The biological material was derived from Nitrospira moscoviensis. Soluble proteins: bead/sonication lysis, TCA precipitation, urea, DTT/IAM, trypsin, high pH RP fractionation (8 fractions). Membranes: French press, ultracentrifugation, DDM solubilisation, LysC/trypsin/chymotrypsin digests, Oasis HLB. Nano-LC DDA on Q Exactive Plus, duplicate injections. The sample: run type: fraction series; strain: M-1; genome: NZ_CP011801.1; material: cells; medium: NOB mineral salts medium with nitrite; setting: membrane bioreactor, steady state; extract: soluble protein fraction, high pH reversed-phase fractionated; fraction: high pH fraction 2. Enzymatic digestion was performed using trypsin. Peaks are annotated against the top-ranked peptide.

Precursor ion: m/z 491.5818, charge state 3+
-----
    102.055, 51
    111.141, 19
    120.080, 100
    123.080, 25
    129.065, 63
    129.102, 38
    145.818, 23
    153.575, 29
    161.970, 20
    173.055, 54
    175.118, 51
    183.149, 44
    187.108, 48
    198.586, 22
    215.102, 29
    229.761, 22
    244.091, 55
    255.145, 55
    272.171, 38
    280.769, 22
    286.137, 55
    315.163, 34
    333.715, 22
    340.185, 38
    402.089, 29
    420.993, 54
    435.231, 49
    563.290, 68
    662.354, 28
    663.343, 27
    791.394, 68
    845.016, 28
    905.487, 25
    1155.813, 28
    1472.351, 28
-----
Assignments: {"175.118": "y1", "272.171": "y2", "435.231": "y3", "563.290": "y4", "662.354": "y5", "791.394": "y6", "129.065": "b2", "244.091": "b3", "255.145": "y2-17", "286.137": "int. ADV", "340.185": "int. EPI", "102.055": "imm(E)"}
Call: GADVEPIEVQYPR
Match confidence: confident
Formula: C65H101N17O22; Monoisotopic mass: 1471.7307 Da; Precursor mass error: -4.8 ppm; Share of listed intensity explained: 45%; Backbone bonds with an ion: 8 of 12; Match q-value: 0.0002; Protein's organism: Nitrospira moscoviensis; Neutral mass: 1471.724 Da; Order not shown by the fragments: G1-A2, V4-I7